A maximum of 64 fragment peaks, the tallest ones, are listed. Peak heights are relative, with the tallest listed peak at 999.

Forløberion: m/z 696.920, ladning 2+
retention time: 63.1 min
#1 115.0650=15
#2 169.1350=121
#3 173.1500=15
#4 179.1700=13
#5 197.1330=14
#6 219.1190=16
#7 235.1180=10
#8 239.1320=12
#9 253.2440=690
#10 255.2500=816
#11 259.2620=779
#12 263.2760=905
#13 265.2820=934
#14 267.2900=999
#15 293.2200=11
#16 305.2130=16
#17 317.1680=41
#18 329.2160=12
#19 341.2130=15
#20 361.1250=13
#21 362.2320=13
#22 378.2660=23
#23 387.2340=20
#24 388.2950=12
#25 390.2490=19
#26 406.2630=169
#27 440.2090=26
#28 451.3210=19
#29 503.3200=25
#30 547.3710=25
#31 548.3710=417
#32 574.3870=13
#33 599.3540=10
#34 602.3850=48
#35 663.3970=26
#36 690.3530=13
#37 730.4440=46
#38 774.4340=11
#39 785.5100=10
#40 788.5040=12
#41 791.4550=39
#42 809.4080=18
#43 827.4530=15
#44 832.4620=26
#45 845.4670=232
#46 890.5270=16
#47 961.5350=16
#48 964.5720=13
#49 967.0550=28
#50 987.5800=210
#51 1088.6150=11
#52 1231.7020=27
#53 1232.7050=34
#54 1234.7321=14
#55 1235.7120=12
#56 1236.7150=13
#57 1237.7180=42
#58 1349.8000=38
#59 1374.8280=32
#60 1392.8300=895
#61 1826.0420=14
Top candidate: [+304.2071]-TPVQDPK[+304.2071], very high
Mods: a TMTpro tag on the N-terminus and a TMTpro tag on K7
Matched intensity: 27%
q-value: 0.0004
Precursor neutral mass: 1391.825 Da
Order taken from the database: none
Fragment ions: 305.21 [tag ion] | 378.27 [a1] | 387.23 [y4-H2O^2] | 406.26 [b1] | 451.32 [y1] | 503.32 [b2] | 548.37 [y2] | 574.39 [a3] | 602.39 [b3] | 663.40 [y3] | 730.44 [b4] | 774.43 [y4-NH3] | 791.46 [y4] | 827.45 [b5-H2O] | 845.47 [b5] | 890.53 [y5] | 987.58 [y6] | 1392.83 [precursor]

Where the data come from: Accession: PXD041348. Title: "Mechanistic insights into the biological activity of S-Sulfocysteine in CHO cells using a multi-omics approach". The sample was sourced from Cricetulus griseus. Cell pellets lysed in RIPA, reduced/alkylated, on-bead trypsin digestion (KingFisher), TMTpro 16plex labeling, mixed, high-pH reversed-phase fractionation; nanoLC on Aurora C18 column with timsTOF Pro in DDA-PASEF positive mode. Recorded for this sample: run type: fraction series; strain: CHO-K1 GS; material: cells; extract: tryptic peptides, high pH reversed-phase fraction; fraction: fraction 3. For digestion, trypsin was used. Acquisition instrument: timsTOF Pro.